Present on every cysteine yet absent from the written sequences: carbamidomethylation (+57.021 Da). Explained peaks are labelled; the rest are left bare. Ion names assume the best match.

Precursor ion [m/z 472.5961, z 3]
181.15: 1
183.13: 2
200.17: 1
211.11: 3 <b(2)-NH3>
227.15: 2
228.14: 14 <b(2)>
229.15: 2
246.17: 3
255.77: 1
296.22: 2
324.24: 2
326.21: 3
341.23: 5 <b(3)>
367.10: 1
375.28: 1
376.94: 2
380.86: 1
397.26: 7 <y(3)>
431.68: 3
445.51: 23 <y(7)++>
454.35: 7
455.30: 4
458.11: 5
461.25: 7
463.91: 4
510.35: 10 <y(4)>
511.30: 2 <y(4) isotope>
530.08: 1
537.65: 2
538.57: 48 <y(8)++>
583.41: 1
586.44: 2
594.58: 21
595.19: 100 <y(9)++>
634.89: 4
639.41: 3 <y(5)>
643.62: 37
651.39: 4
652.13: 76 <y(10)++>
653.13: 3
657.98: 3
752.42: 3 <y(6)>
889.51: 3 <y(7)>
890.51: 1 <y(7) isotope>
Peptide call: INLWHLEITDR[Label:13C(6)] - firm
Modifications: a heavy SILAC label on R11
Molecular formula: C58[13C]6H100N18O18
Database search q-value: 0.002
Order not fixed by the main ion series: T9-R11

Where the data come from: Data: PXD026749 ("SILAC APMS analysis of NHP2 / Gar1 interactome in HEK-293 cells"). The analysed material came from Homo sapiens. Recorded for this sample: strain: HEK293 Flp-In T-REx; material: GFP-Trap immunoprecipitate from whole-cell extract; treatment: doxycycline induction of GFP-tagged bait; time: 3 h induction; extract: SDS-PAGE gel slices, in-gel trypsin digest; mixed silac conditions: parental control cells (light), GFP-NHP2 (medium), GFP-GAR1 (heavy). Digestion protease: trypsin. Mass spectrometer used: LTQ Orbitrap Elite. Fragment m/z values are accurate only to about 0.5.